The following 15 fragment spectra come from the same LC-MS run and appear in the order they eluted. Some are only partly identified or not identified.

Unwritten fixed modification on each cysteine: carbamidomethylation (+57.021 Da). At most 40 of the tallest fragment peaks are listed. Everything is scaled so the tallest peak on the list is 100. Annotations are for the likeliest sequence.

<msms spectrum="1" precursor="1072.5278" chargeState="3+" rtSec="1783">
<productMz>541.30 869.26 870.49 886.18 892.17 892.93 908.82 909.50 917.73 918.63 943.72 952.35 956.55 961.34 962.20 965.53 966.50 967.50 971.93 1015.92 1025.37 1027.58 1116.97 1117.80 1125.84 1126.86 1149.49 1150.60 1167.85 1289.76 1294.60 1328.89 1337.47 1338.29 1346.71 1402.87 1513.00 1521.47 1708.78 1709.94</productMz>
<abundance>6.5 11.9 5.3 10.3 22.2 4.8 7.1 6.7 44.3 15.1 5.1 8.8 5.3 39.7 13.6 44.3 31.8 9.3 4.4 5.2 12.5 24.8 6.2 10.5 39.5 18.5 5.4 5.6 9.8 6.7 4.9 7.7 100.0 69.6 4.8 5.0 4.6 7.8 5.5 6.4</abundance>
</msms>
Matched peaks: y4 (541.30); y8 (965.53); y15²⁺ (869.26); y16²⁺ (917.73); y17²⁺ (961.34); y21²⁺ (1167.85); b13 (1294.60); b22²⁺ (1125.84); b12-NH3 (1149.49); y25³⁺ or b26³⁺ (892.17); y17-H2O²⁺ or y17-NH3²⁺ (952.35); y18²⁺ or a11 (1025.37); y25²⁺ or b26²⁺ (1337.47); y8 13C (966.50)
What it could be:
* LGNQEPGGQTALKSPPGVCSRDPTPEQTHR with an M+1 precursor, moderate, 75%

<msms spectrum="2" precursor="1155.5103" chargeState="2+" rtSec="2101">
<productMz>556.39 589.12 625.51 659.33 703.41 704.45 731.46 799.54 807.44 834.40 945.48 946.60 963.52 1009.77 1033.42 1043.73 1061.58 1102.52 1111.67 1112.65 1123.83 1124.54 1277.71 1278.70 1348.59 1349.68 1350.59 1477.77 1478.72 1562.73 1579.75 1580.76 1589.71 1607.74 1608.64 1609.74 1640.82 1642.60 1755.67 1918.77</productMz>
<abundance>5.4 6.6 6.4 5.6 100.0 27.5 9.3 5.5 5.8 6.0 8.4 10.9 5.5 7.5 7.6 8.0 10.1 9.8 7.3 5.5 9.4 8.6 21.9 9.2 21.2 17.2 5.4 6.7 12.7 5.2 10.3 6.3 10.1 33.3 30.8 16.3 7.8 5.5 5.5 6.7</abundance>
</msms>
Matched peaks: none made
What it could be: unidentified

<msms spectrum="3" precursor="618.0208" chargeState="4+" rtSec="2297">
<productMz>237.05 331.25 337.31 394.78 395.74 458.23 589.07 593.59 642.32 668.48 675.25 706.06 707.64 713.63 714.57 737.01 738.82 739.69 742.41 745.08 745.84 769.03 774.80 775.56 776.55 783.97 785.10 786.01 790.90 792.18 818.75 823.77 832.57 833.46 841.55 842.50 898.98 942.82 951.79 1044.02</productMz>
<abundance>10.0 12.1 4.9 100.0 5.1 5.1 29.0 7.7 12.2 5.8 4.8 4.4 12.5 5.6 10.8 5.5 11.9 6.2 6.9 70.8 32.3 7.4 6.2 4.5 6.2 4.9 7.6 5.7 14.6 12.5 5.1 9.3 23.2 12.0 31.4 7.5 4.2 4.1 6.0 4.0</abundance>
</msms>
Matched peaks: none made
What it could be: not identified

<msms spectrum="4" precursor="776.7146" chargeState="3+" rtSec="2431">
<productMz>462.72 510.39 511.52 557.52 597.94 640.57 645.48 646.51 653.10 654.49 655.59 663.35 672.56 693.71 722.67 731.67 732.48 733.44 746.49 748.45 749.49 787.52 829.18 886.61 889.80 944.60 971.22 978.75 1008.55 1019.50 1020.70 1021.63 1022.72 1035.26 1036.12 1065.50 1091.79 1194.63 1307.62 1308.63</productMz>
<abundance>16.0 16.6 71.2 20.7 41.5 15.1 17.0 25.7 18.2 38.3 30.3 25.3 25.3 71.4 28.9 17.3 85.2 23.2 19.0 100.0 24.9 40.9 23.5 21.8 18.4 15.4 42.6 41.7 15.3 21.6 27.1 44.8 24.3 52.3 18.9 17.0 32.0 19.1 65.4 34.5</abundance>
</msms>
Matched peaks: y5 (557.52); y6 (672.56); y7 (787.52); y8²⁺ (462.72); y9 (1021.63); y9²⁺ (511.52); y15²⁺ (889.80); y16²⁺ (971.22); y17³⁺ (693.71); b8 (1065.50); b9 (1194.63); b9²⁺ (597.94); b10 (1307.62); b10²⁺ (654.49); b13²⁺ (829.18); b14²⁺ (886.61); b16²⁺ (978.75); b17²⁺ (1035.26); b18²⁺ (1091.79); b10-H2O²⁺ (645.48); y9 13C (1022.72); b10 13C (1308.63)
What it could be:
* YSHYNERDEIPHN[Deamidated]DIALLK, very high, 98%

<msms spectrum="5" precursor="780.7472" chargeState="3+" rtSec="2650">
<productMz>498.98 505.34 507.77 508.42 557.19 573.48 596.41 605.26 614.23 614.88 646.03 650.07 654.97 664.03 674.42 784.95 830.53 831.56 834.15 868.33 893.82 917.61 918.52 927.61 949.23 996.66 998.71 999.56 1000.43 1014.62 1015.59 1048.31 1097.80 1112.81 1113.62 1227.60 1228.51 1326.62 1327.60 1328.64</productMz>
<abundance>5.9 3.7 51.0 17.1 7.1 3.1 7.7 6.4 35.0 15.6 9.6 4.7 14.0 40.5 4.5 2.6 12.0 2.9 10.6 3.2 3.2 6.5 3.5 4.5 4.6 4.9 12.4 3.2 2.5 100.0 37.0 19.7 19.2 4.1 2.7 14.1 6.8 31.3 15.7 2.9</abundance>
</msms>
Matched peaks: none made
What it could be: no reliable match

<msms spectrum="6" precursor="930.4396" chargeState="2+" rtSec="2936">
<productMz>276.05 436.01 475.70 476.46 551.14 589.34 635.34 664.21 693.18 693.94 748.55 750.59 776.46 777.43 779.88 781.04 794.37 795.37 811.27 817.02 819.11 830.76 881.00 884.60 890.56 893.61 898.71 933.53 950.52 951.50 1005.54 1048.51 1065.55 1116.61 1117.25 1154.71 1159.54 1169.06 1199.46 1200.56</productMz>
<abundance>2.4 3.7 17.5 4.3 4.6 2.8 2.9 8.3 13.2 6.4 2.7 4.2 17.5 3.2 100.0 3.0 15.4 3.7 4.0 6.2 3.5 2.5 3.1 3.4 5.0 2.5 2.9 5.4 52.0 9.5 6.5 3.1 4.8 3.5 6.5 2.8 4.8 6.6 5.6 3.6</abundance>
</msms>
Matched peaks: y7 (950.52); y7²⁺ (475.70); y8 (1065.55); y10²⁺ (693.18); y13²⁺ (881.00); b5 (635.34); y7-NH3 (933.53); y8-NH3 (1048.51); y7 13C (951.50)
What it could be:
* VFLDCCN[Deamidated]YITELRR, high, 85%

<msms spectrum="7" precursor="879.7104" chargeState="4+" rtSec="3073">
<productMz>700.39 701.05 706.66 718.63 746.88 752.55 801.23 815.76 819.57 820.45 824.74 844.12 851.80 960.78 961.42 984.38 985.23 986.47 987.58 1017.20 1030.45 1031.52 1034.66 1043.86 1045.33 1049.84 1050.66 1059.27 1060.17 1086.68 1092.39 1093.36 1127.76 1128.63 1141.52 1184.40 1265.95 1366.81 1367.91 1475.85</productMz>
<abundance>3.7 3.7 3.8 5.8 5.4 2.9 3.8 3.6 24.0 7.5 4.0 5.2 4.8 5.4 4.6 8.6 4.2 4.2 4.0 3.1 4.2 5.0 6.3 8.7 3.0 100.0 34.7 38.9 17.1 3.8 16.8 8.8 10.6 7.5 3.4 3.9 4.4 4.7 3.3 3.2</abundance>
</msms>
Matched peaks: none made
What it could be: no confident match

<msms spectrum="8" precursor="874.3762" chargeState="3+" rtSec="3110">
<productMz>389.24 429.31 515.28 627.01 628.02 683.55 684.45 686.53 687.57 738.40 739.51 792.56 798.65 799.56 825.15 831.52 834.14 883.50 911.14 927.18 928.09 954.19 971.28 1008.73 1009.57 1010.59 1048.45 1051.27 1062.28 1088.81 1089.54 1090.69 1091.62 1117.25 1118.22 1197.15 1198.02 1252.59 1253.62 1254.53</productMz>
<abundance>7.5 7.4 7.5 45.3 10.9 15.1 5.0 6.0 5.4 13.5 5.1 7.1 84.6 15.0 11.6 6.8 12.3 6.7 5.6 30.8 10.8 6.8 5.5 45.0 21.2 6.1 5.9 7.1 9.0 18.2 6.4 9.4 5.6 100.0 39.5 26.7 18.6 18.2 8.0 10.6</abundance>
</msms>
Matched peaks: y6 (738.40); y11 (1252.59); y11²⁺ (627.01); y12²⁺ (683.55); y15²⁺ (834.14); y16²⁺ (883.50); y17²⁺ (927.18); y18²⁺ (1008.73); y19²⁺ (1088.81); y20²⁺ (1117.25); y21²⁺ (1197.15); y21³⁺ (798.65); b3 (389.24); y15-H2O²⁺ (825.15); y6 13C (739.51)
What it could be:
* DLCGCYSVS[Formyl]SVLPGCAEPWNHGK, low, 45%
* DLCGCYSVSS[Formyl]VLPGCAEPWNHGK, low, 45%
These differ only in where the modification sits.

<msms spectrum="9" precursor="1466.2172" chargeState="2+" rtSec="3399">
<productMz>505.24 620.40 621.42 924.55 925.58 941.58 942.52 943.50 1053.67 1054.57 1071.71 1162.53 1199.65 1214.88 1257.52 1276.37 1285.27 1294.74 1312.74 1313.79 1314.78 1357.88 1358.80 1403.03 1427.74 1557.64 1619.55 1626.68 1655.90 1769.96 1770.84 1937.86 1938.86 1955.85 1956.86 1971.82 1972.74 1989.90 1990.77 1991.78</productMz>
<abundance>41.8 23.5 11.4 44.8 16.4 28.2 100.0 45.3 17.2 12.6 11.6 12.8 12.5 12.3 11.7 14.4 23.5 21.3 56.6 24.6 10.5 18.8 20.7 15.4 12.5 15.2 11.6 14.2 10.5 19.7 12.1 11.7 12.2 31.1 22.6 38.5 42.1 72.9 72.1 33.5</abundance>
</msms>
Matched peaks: y5 (505.24); y6 (620.40); y9 (942.52); y10 (1071.71); y11 (1199.65); y12 (1312.74); y13 (1427.74); y15 (1655.90); y16 (1769.96); y17 (1955.85); b9 (1162.53); b13 (1619.55); b16 (1989.90); y12-H2O (1294.74); b16-H2O (1971.82); y6 13C (621.42); y9 13C (943.50); y12 13C (1313.79); y16 13C (1770.84); y17 13C (1956.86); b16-H2O 13C (1972.74); b16 13C (1990.77)
What it could be:
* SEFPESWLWNVEDLKEPPKN[Deamidated]GISTK, moderate, 80%

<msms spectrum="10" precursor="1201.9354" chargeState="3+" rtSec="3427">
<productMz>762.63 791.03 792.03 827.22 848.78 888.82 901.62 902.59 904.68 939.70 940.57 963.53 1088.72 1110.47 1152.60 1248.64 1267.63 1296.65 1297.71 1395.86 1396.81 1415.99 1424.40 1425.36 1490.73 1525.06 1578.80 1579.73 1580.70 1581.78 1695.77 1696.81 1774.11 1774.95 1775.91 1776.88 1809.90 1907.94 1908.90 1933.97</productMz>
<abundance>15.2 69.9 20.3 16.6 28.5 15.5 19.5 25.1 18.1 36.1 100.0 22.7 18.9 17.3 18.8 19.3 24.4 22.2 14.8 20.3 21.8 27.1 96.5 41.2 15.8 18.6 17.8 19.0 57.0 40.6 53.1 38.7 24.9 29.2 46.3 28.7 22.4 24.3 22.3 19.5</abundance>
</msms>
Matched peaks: y9 (963.53); y10 (1110.47); y12 (1296.65); y13 (1395.86); y14²⁺ (762.63); y15 (1580.70); y15²⁺ (791.03); y17²⁺ (904.68); y26²⁺ (1424.40); b15-H2O (1578.80); b15-NH3 (1579.73); b16²⁺ or y16²⁺ (848.78); y16 or b16 (1695.77); y18 or b18 (1907.94); y12 13C (1297.71); y13 13C (1396.81); y15 13C (1581.78)
What it could be:
* VVGGEDAKPGQFPWQVVLN[Deamidated]GKVDAFCGGSIVNEK with an M+1 precursor, low, 60%
* VVGGEDAKPGQFPWQ[Deamidated]VVLN[Deamidated]GKVDAFCGGSIVNEK, very low, 15%
* VVGGEDAKPGQ[Deamidated]FPWQVVLN[Deamidated]GKVDAFCGGSIVNEK, very low, 10%

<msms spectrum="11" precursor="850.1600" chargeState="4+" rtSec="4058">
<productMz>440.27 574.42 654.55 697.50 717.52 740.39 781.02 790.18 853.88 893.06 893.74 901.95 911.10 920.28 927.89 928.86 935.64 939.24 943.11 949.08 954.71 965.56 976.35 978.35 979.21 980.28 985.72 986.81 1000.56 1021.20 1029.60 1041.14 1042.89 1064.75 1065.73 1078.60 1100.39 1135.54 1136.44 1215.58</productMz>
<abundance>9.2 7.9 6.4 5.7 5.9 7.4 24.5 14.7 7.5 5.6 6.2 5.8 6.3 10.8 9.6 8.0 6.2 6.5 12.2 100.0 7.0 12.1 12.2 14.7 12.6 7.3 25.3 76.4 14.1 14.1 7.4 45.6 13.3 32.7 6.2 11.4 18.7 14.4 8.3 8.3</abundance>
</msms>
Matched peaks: y12²⁺ (654.55); y15²⁺ (790.18); y17²⁺ (920.28); y18²⁺ (985.72); y19²⁺ (1021.20); y20²⁺ (1064.75); y21²⁺ (1100.39); y22²⁺ (1135.54); y23²⁺ (1215.58); y24³⁺ (853.88); y27³⁺ (949.08); y28³⁺ (986.81); y29³⁺ (1041.14); b3 (440.27); y15-H2O²⁺ (781.02); y17-H2O²⁺ (911.10)
What it could be:
* LYYLN[Deamidated]GIECAASAMEMSAIAAHNAALLAYHR with an M+1 precursor, moderate, 80%
* LYYLNGIECAASAMEMSAIAAHN[Deamidated]AALLAYHR with an M+1 precursor, very low, 5%

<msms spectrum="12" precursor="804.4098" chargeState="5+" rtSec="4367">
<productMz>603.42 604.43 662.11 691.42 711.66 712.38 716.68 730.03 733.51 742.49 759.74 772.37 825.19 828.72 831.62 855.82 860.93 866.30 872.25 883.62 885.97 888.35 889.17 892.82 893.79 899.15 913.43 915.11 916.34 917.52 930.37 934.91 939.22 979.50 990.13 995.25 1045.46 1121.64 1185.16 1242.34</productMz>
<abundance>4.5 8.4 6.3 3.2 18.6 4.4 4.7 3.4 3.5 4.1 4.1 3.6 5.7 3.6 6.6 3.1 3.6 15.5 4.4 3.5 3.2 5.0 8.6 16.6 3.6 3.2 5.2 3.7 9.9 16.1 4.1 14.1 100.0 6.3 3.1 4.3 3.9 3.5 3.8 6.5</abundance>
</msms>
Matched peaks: y12²⁺ (711.66); y16²⁺ (939.22); b21²⁺ (1185.16); b22²⁺ (1242.34); b23³⁺ (866.30)
What it could be:
* TYSVEYLDSSKLAGYLHTLVQNLVNN[Deamidated]GYVRDETVR, very low, 35%
* TYSVEYLDSSKLAGYLHTLVQNLVN[Deamidated]NGYVRDETVR, very low, 10%
* TYSVEYLDSSKLAGYLHTLVQNLVNNGYVRDETVR with an M+1 precursor, very low, 5%

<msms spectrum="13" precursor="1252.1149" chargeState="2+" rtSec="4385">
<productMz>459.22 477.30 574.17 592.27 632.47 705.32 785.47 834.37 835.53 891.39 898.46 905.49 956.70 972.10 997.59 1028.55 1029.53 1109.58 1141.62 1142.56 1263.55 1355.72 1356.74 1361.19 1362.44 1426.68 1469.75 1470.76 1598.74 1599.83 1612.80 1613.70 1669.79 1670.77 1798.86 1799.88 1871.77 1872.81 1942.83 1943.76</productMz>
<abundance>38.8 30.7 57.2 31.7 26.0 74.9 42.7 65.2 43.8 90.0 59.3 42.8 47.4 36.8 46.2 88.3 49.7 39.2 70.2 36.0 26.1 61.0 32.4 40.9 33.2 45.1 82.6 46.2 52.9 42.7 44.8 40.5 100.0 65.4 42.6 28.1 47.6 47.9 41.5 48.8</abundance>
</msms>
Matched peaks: y6 (632.47); y8 (891.39); y9 (1028.55); y10 (1141.62); y12 (1355.72); y13 (1469.75); y14 (1598.74); y15 (1669.79); y16 (1798.86); y17²⁺ (956.70); b4 (477.30); b5 (592.27); b6 (705.32); b7 (834.37); b8 (905.49); b11 (1263.55); b14 (1612.80); b16 (1871.77); b17 (1942.83); b17²⁺ (972.10); b4-H2O (459.22); b5-H2O (574.17); b7 13C (835.53); y9 13C (1029.53); y10 13C (1142.56); y12 13C (1356.74); y13 13C (1470.76); y14 13C (1599.83); b14 13C (1613.70); y15 13C (1670.77); y16 13C (1799.88); b16 13C (1872.81); b17 13C (1943.76)
What it could be:
* [Formyl]-SLFTDLEAENDVLHCVAFAVPK, moderate, 70%
* S[Formyl]LFTDLEAENDVLHCVAFAVPK, very low, 10%
These differ only in where the modification sits.

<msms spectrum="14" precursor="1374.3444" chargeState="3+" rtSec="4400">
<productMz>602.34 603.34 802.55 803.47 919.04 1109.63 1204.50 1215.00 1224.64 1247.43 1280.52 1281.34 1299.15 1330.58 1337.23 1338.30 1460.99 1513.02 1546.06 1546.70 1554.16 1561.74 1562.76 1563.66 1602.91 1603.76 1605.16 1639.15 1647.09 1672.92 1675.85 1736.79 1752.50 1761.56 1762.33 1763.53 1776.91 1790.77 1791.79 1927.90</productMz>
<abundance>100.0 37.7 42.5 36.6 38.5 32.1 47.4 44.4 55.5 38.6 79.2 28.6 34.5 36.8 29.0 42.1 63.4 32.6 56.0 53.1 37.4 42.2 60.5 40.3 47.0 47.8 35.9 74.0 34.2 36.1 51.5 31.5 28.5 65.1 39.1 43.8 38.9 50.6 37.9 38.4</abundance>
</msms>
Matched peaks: y6 (602.34); y8 (802.55); y14 (1562.76); y15 (1675.85); y16 (1790.77); y24²⁺ (1337.23); y28²⁺ (1546.06); y32²⁺ (1761.56); b14 (1561.74); y32-H2O²⁺ (1752.50); y23²⁺ or b23²⁺ (1280.52); y29²⁺ or b28²⁺ (1602.91); y6 13C (603.34); y14 13C (1563.66); y16 13C (1791.79)
What it could be:
* NNNEKDMALTAFVLISLQEAKDICEEQVN[Deamidated]SLPGSITK, low, 55%
* NNNEKDMALTAFVLISLQEAKDICEEQ[Deamidated]VNSLPGSITK, very low, 20%
These differ only in where the modification sits.

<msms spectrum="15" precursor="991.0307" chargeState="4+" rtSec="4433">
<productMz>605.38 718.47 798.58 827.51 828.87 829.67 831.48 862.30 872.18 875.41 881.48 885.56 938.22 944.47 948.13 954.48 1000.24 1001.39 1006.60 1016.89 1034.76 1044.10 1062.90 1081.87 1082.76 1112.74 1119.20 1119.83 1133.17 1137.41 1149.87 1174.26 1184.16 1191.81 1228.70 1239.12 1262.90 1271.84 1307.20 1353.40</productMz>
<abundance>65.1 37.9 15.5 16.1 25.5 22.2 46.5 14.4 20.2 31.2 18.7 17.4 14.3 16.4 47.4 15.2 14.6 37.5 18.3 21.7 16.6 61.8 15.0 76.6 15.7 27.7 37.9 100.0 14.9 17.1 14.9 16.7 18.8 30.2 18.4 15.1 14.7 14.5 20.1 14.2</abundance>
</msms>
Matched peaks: y5 (605.38); y6 (718.47); y7 (831.48); y8 (944.47); b12 (1228.70); b22²⁺ (1119.83); b23²⁺ (1184.16); b25²⁺ (1307.20); b25³⁺ (872.18); b30³⁺ (1044.10); b31³⁺ (1081.87); b36³⁺ (1262.90)
What it could be:
* AGVKLEVANM[Oxidation]QAELVAKPSVSVEFVTNMGIIIPDFAR with an M+1 precursor, high, 85%

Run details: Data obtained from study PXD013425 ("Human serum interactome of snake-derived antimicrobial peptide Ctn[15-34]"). Source organism: Homo sapiens. Digest: trypsin. Setup: LTQ Orbitrap Velos, CID. Fragment masses are of low resolution, good to about 0.5 m/z.